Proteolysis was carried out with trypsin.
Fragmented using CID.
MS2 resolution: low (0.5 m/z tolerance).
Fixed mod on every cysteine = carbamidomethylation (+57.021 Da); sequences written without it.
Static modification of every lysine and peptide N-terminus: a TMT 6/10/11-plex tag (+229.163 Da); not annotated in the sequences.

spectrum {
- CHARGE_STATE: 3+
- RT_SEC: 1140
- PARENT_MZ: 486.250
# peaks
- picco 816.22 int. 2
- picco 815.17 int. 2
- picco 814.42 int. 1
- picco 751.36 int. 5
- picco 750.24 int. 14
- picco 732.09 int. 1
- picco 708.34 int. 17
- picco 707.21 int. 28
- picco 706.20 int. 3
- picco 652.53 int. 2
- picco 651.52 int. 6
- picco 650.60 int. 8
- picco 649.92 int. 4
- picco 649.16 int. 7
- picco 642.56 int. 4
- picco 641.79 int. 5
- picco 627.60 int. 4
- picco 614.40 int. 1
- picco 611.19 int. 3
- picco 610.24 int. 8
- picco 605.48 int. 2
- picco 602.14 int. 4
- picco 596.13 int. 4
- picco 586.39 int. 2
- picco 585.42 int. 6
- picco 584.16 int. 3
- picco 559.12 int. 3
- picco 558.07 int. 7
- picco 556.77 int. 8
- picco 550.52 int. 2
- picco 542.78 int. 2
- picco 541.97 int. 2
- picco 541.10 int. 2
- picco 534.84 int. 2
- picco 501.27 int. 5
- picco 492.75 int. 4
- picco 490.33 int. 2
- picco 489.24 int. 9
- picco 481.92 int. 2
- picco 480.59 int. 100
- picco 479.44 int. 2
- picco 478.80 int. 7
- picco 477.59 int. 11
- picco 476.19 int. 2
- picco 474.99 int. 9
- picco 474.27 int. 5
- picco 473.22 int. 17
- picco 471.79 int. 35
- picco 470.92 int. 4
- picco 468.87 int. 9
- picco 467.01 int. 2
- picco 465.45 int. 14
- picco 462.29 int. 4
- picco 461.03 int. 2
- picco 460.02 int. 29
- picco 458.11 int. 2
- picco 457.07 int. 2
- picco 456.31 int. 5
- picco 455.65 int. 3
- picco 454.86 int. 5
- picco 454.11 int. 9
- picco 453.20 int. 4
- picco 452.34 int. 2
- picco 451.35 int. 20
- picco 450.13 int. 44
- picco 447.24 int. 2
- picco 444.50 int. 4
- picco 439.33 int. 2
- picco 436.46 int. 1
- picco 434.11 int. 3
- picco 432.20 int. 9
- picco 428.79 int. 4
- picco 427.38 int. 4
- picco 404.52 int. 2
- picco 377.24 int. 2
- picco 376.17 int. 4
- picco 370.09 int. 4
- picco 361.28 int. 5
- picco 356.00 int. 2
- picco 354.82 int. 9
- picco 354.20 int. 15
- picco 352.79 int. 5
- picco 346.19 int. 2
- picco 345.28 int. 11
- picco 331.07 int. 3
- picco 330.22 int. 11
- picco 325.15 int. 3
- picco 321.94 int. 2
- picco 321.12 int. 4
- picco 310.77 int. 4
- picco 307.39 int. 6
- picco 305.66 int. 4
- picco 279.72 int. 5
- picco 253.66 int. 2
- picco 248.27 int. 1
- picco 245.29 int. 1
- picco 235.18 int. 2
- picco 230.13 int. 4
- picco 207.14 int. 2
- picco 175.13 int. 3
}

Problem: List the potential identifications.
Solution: MQCTPHQGLR, 0.99

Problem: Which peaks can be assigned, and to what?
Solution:
175.13,y1+
345.28,y3+ or y6-H2O++
354.20,y6++
473.22,y4+
474.27,y4+ isotope
480.59,parent-H2O+++
489.24,b2+
490.33,b2+ isotope
556.77,b7++
610.24,y5+
611.19,y5+ isotope
641.79,b9++
649.16,b3+
707.21,y6+
708.34,y6+ isotope
750.24,b4+
751.36,b4+ isotope

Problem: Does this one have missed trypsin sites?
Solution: None were missed.

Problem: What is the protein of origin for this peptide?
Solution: RNA-binding protein 33 (Rbm33, Q9CXK9), residues 724 to 733.

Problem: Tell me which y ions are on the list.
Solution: y1, y4, y5 and y6.